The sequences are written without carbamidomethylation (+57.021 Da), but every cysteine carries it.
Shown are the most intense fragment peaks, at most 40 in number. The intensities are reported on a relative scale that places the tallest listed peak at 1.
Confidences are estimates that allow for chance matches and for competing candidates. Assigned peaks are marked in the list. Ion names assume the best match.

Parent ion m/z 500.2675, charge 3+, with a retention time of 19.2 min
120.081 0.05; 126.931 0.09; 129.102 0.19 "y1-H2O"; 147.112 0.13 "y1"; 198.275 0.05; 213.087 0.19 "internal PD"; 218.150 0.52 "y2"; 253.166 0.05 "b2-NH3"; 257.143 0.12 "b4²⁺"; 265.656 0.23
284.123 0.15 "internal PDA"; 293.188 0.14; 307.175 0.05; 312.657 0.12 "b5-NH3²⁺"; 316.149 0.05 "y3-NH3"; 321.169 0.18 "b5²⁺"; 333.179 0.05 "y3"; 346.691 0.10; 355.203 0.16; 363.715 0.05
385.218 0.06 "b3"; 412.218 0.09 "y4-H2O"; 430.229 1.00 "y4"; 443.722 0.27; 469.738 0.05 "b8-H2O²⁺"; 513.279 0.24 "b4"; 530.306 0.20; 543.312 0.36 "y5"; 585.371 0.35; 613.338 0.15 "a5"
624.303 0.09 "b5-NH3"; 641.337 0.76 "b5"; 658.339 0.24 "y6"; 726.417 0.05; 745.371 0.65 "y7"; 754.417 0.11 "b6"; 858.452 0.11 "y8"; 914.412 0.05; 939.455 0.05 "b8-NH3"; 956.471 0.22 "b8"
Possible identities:
1. IRDQQLSDIPDAK, very strong, 99%
Elemental formula: C63H107N19O23; Explained intensity: 76%; Cleavages seen: 10 of 12; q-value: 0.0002; Precursor neutral mass: 1497.781 Da; Order taken from the database: I1-D3

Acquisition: Protease: trypsin. Frag. method: HCD.